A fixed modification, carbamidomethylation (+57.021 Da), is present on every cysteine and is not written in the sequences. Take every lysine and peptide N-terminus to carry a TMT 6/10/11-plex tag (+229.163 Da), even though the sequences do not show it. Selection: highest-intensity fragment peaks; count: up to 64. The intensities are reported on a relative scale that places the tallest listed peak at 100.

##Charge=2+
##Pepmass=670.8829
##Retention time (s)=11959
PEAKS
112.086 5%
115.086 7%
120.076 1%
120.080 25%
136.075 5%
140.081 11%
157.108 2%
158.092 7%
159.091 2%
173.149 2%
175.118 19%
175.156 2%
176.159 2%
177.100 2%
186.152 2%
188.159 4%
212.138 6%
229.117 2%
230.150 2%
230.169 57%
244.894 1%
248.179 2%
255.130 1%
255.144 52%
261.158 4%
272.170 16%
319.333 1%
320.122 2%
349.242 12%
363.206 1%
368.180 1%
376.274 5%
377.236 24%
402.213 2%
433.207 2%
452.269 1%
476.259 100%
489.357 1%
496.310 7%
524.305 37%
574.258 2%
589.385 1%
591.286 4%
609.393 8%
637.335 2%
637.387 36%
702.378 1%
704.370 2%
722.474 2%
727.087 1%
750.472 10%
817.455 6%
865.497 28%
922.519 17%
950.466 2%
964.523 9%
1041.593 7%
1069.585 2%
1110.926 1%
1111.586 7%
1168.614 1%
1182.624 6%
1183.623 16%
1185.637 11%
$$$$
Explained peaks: 175.12 [y1] | 272.17 [y2] | 476.26 [y4] | 591.29 [y5] | 704.37 [y6] | 817.46 [y7] | 964.52 [y8] | 377.24 [b1] | 524.31 [b2] | 637.39 [b3] | 750.47 [b4] | 865.50 [b5] | 922.52 [b6] | 1069.59 [b7] | 157.11 [y1-H2O] | 158.09 [y1-NH3] | 255.14 [y2-NH3] | 402.21 [y3-NH3] | 574.26 [y5-NH3] | 349.24 [a1] | 496.31 [a2] | 609.39 [a3] | 722.47 [a4] | 1041.59 [a7] | 229.12 [internal ID] | 261.16 [internal FL] | 320.12 [internal DGF] | 433.21 [internal IDGF] | 112.09 [imm(R-NH3)] | 120.08 [imm(F)] | 230.17 [whole tag]
Putative IDs:
- FFLIDGFPR (confidence 0.99)
Modified residues: only the fixed ones | Precursor error: +1.6 ppm | Explained intensity: 82% | Bond coverage: 8 of 8 | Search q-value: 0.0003

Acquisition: The sample was obtained from Chlamydomonas reinhardtii. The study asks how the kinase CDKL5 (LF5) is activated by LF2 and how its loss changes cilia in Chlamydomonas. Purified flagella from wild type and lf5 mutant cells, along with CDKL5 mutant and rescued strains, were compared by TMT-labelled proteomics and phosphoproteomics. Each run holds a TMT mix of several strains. Sample details: method: TMT 6-plex, Q Exactive Plus. Proteins were proteolysed with trypsin. Fragment ions were generated by HCD.